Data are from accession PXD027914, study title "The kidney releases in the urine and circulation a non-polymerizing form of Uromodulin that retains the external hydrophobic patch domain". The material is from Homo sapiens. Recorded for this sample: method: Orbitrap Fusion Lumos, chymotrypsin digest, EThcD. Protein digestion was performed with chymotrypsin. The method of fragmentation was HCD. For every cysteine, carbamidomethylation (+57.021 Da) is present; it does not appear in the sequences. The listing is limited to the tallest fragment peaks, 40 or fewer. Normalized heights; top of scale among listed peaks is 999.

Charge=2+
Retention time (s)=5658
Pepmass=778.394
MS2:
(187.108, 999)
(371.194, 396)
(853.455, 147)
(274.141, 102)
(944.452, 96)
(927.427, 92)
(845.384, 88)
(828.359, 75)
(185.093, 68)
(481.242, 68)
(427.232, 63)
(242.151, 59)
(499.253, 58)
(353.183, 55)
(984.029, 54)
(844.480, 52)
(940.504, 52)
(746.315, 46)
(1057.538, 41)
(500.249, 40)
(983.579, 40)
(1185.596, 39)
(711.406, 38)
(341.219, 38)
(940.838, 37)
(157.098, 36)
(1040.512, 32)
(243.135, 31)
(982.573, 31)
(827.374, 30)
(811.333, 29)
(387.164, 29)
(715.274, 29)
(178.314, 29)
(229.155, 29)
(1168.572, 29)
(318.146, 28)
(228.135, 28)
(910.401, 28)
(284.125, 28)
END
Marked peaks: 187.108 y2 +PA, 274.141 y3 +S, 371.194 y4 +P, 499.253 y5 +Q, 711.406 y7 +VL, 228.135 b2 +LN, 500.249 b5 +SNA, 746.315 b7 +MD, 845.384 b8 +V, 944.452 b9 +V, 1057.538 b10 +L, 1185.596 b11 +Q, 353.183 y4-H2O, 481.242 y5-H2O, 827.374 b8-H2O, 828.359 b8-NH3, 927.427 b9-NH3, 1040.512 b10-NH3, 1168.572 b11-NH3, 157.098 internal PS-CO, 185.093 internal PS, 242.151 internal LQ, 341.219 internal VLQ, 387.164 internal NSNA
Peptide matches:
1. LNSNAMDVVLQPSPA (99%)
Mods: none; Chemical formula: C66H110N18O23S; Share of listed intensity explained: 79%; Cleavages seen: 9 of 14; Protein match: Lysosomal alpha-glucosidase (GAA, P10253); Location: 313-327; Protein's organism: Homo sapiens; Measured neutral mass: 1554.773 Da; Termini: one end was not made by the enzyme; Stretches of unproven order: L1-N2, S3-A5, M6-D7, P14-A15